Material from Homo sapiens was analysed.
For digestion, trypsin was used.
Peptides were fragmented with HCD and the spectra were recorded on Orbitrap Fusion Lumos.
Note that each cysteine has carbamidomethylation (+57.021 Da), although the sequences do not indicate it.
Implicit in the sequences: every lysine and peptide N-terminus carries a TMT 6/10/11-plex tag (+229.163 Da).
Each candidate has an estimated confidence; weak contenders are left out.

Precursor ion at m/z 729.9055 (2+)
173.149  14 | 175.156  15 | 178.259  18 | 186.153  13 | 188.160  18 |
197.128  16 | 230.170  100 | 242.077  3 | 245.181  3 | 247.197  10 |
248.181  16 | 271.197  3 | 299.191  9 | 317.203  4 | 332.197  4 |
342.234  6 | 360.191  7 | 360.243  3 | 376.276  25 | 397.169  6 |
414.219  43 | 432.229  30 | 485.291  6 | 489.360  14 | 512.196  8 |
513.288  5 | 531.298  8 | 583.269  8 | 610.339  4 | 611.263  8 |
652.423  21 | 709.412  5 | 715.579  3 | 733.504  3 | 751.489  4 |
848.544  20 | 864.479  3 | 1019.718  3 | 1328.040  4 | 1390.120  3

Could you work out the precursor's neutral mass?
Using (m/z − 1.00728) × 2, the mass is 1457.796 Da.

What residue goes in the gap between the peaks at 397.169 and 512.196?
They sit 115.027 apart, and that matches aspartate (D) (residue mass 115.027).

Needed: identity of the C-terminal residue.
Lysine [K].

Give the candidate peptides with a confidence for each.
S(ph)DVPVYLK
Conf.: very strong, 99%

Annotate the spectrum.
376.276  y1 +K
489.360  y2 +L
652.423  y3 +Y
751.489  y4 +V
848.544  y5 +P
397.169  b1 +S(ph)
512.196  b2 +D
611.263  b3 +V
414.219  b2-H3PO4
513.288  b3-H3PO4
610.339  b4-H3PO4
709.412  b5-H3PO4
583.269  a3
360.191  internal-PVY
230.170  intact tag

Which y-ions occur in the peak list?
y1, y2, y3, y4 and y5.

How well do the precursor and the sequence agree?
theoretical_mz=729.9041; error=+1.9 ppm.

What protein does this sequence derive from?
Centrosomal protein of 170 kDa (CEP170, Q5SW79), residues 359 to 366.

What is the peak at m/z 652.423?
At m/z 652.423 the ion is y3, which denotes the last 3 residues (YLK), charge 1+.